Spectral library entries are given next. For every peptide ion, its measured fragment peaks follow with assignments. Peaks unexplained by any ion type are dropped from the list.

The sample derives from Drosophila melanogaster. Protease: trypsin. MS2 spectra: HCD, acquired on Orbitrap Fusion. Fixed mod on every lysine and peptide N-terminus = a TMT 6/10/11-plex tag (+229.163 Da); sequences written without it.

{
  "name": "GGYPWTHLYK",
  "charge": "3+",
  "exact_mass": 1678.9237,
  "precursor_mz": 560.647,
  "mz": [211.119,223.156,230.170,239.114,251.150,256.145,284.140,344.213,352.198,376.276,395.245,445.769,479.282,505.757,507.277,514.762,539.340,587.336,604.330,652.424,762.413,789.484,790.410,863.463,873.448,890.532,891.458],
  "intensity": [4,11,19,8,9,3,5,10,3,35,12,2,22,5,95,7,100,3,6,68,21,19,25,12,20,8,35],
  "label": ["int. TH-28","int. HL-28","intact tag","int. TH","int. HL","int. PW-28","int. PW","b2","int. THL","y1","y4^2+","y5^2+","a3","b7-18^2+","b3","b7^2+","y2","y7^2+","b4","y3","a5","y4","b5","a6","b6-18","y5","b6"]
}
Confidence in the match: 99%

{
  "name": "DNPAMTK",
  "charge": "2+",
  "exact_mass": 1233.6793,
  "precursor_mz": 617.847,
  "mz": [230.171,345.198,376.277,431.246,442.215,459.241,477.325,556.295,599.337,608.367,608.844,609.337,627.332,679.403,730.379,758.373,776.457,859.422,890.500],
  "intensity": [100,51,29,22,5,43,25,9,8,21,5,14,20,9,5,14,39,6,16],
  "label": ["intact tag","b1","y1","a2","b2-17","b2","y2","b3","a4","y3","precursor-18^2+","precursor-17^2+","b4","y4","a5","b5","y5","b6","y6"]
}
Confidence in the match: 99%

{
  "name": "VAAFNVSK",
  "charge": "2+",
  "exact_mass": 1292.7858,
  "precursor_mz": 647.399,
  "mz": [230.170,301.243,329.238,376.275,400.275,463.307,471.312,562.376,618.381,638.887,676.419,732.424,823.488,831.493,894.524,965.562],
  "intensity": [100,22,28,28,23,29,22,8,13,6,13,20,12,10,12,22],
  "label": ["intact tag","a1","b1","y1","b2","y2","b3","y3","b4","precursor-17^2+","y4","b5","y5","b6","y6","y7"]
}
Confidence in the match: 99%

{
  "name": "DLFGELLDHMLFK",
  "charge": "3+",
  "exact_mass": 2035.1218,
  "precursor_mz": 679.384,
  "mz": [120.081,225.098,230.170,253.093,269.106,345.197,376.275,430.286,452.768,458.281,523.344,605.349,635.337,636.428,662.370,763.417,767.468,791.413,904.493,1017.581,1132.607],
  "intensity": [12,14,67,17,13,24,65,9,9,19,84,23,27,100,27,14,64,97,45,18,85],
  "label": ["immonium F","int. DH-28","intact tag","int. DH","int. HM","b1","y1","a2","y5^2+","b2","y2","b3","b9^2+","y3","b4","a5","y4","b5","b6","b7","b8"]
}
Confidence in the match: 99%

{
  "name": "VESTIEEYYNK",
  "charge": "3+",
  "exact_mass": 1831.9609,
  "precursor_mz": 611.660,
  "mz": [136.076,230.170,231.097,241.082,243.134,259.092,301.244,329.239,376.276,458.281,473.292,490.319,527.303,545.313,618.366,628.351,636.355,646.361,653.382,731.450,741.435,759.445,816.446,860.494,888.488,945.488,989.536,1017.531,1074.532,1180.594],
  "intensity": [95,51,3,9,4,11,5,12,48,17,15,100,6,17,14,35,7,85,74,9,12,48,20,7,59,8,10,58,3,5],
  "label": ["immonium Y","intact tag","int. EE-28","int. EE-18","int. IE","int. EE","a1","b1","y1","b2","y2-17","y2","b3-18","b3","a4","b4-18","y3-17","b4","y3","a5","b5-18","b5","y4","a6","b6","y5","a7","b7","y6","b8"]
}
Confidence in the match: 99%